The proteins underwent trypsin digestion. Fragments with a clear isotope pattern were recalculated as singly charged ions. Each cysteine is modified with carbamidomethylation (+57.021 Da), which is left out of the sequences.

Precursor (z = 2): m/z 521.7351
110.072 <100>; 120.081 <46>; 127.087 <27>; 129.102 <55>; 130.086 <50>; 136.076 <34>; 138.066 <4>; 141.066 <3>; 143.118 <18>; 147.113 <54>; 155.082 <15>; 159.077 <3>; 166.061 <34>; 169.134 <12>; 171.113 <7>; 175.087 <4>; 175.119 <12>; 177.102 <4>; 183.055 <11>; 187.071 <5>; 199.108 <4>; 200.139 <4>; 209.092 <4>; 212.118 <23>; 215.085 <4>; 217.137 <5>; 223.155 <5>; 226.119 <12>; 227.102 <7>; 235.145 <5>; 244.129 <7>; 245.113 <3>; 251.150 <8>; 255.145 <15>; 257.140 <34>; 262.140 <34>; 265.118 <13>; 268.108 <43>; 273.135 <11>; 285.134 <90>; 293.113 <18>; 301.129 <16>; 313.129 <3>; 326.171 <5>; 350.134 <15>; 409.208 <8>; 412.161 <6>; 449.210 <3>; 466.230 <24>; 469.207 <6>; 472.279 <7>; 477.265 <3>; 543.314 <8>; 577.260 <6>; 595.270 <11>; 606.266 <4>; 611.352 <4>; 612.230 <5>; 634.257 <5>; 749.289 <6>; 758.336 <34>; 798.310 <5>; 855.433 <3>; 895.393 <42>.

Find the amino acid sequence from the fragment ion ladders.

The precursor appears at m/z 521.7351 with charge 2+; its neutral mass is 1041.456 Da.

y series, read from the C-terminus, beginning at water plus a proton (19.018):
y1 147.113: +128.095 = K
y2 262.140: +115.027 = D
y3 409.208: +147.068 = F
y4 466.230: +57.022 = G
y5 595.270: +129.040 = E
y6 758.336: +163.066 = Y
y7 895.393: +137.057 = H
From: last y ion; to: whole peptide (MH+); difference: 147.07 = F

The b ladder begins at 1.007 (a proton) and is read from the N-terminus:
b2 285.134: +284.127 = possibly F + H
b? 634.257: +349.123 = possibly W + Y
Remainder from the last b ion to MH+ minus water: 390.20 = residues left unassigned

The matched sequence, FHYEGFDK, has a theoretical mass of 1041.456 Da.

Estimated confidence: 99%
Peak assignments:
110.072: imm(H)
120.081: imm(F)
129.102: y1-H2O
130.086: y1-NH3
136.076: imm(Y)
147.113: y1
159.077: internal EG-CO
187.071: internal EG
244.129: y2-H2O
245.113: y2-NH3
257.140: a2
262.140: y2
265.118: internal YE-CO
273.135: internal HY-CO
285.134: b2
293.113: internal YE
301.129: internal HY
350.134: internal YEG
409.208: y3
466.230: y4
577.260: y5-H2O
595.270: y5
606.266: a5
634.257: b5
758.336: y6
895.393: y7